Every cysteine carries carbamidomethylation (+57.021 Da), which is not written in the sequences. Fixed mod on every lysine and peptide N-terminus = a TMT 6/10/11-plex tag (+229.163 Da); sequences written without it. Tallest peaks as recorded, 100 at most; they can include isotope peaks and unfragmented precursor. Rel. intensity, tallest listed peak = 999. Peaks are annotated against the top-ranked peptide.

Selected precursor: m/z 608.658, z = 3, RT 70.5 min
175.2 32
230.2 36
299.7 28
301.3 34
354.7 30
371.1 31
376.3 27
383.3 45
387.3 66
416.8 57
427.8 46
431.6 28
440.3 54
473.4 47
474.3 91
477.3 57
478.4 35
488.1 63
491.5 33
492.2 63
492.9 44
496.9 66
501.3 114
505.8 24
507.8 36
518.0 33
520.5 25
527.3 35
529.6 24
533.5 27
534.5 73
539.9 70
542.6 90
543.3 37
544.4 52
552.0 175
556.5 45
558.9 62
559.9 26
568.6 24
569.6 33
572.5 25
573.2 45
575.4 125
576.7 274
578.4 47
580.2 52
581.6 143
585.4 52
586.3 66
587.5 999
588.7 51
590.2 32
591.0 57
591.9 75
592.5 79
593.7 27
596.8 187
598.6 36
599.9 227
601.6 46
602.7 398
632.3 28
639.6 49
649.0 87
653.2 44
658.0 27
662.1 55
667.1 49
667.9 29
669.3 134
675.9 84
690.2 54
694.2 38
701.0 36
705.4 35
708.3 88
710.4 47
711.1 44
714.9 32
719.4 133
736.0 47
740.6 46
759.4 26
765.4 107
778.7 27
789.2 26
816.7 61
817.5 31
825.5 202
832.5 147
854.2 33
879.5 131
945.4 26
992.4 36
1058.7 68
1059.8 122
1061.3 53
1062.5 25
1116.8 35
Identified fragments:
175.2  y1
387.3  y3
474.3  y4
708.3  y6
765.4  y7
879.5  y8
301.3  b1
501.3  b3
669.3  b5
832.5  b6
1059.8  b8
1116.8  b9
675.9  b11^2
719.4  b12^2
825.5  b14^2
602.7  parent-H2O^3
Putative peptide: ATVPAYLNGPHSPDR
Reliability: near certain, 99%
Mods: only the fixed ones
Molecular formula: C78[13C]4H127N22[15N]O24
Explained intensity: 26%
Backbone bonds with an ion: 10 of 14
Measured neutral mass: 1822.952 Da
Cleavage: one end was not made by the enzyme

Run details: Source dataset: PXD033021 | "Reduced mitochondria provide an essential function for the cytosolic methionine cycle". The sample comes from Paratrimastix pyriformis. Experimental condition: material: cells; tmt channels: differential centrifugation subcellular fractions (LOPIT). Enzymatic digestion was performed using trypsin. Recorded with CID fragmentation (instrument: Orbitrap Fusion). Fragment tolerance: 0.5 m/z.